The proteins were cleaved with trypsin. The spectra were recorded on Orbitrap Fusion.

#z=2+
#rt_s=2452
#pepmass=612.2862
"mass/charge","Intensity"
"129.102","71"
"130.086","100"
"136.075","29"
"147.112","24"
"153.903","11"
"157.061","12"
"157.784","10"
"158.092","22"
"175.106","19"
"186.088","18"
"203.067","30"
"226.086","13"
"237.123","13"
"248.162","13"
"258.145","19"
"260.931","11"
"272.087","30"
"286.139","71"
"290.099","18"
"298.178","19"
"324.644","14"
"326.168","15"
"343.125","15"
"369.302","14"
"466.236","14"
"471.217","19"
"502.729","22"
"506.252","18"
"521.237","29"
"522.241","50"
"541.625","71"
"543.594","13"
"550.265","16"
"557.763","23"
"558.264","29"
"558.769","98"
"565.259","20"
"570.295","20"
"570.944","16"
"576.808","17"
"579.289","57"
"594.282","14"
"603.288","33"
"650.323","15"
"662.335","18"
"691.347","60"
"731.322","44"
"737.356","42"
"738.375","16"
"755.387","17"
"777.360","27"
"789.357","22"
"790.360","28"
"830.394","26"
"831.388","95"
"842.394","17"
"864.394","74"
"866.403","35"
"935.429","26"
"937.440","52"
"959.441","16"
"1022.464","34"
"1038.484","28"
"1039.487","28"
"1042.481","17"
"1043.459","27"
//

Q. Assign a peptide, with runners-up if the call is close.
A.
  NATAESAPSGYR - high

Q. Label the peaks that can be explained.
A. 136.075 [immonium Y] | 158.092 [a2] | 186.088 [b2] | 579.289 [y5] | 603.288 [prec-H2O++] | 650.323 [y6] | 737.356 [y7] | 866.403 [y8] | 937.440 [y9] | 1038.484 [y10] | 1039.487 [y10 M+1]

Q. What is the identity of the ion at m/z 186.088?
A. The ion observed at m/z 186.088 is b2. It represents the first 2 residues (NA), charge 1+.

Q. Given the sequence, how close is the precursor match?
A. m/z (calc) = 612.2862; error = 0.0 ppm.

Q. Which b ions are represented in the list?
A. b2.